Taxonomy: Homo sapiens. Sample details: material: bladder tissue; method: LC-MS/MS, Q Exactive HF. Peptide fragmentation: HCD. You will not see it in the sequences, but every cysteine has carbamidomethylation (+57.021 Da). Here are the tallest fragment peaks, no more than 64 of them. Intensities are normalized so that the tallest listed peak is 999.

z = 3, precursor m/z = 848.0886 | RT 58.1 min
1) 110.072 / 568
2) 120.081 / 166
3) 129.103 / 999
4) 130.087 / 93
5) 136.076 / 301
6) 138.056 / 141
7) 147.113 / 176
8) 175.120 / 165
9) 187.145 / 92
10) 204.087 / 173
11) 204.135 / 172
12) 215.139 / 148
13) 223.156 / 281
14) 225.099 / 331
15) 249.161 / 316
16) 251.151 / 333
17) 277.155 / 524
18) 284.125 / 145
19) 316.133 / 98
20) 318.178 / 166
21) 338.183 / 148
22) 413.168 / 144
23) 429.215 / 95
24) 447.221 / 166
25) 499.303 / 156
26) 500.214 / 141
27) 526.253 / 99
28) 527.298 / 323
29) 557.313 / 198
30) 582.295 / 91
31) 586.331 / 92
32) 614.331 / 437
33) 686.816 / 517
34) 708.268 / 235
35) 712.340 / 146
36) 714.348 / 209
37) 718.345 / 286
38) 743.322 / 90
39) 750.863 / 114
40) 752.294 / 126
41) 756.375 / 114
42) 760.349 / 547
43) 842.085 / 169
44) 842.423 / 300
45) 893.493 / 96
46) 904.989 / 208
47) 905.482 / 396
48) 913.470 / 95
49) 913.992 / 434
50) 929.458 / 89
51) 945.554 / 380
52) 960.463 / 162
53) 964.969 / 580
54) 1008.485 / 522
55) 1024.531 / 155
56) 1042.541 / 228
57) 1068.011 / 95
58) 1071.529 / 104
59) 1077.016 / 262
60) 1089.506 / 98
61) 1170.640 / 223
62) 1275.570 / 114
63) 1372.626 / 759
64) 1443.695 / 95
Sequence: YLIHSPMSLKPGEELSPTDENGK (very strong, 99%)
Elemental formula: C111H176N28O38S
Calculated mass: 2541.2421 Da
Explained intensity: 75%
Bond coverage: 16 of 22
Residues the ladder does not order: Y1-L2, P6-M7, G12-E13, L15-S16, P17-D19
Fragment matches:
110.072 imm(H)
129.103 y1-H2O
130.087 y1-NH3
136.076 imm(Y)
147.113 y1
204.135 y2
223.156 int. IH-CO
225.099 int. HS
249.161 a2
251.151 int. IH
277.155 b2
284.125 int. PGE
316.133 int. SPM
318.178 y3
338.183 int. IHS
413.168 int. PGEE
429.215 y4-H2O
447.221 y4
499.303 a4
526.253 int. PGEEL
527.298 b4
557.313 int. PMSLK
614.331 b5
686.816 y13++
718.345 y20+++
743.322 y7-NH3
750.863 y14++
760.349 y7
842.085 precursor-H2O+++
842.423 b7
929.458 b8
960.463 y9
964.969 y18++
1008.485 y19++
1024.531 b9-H2O
1042.541 b9
1068.011 y20-H2O++
1077.016 y20++
1089.506 y10
1170.640 b10
1275.570 y12
1372.626 y13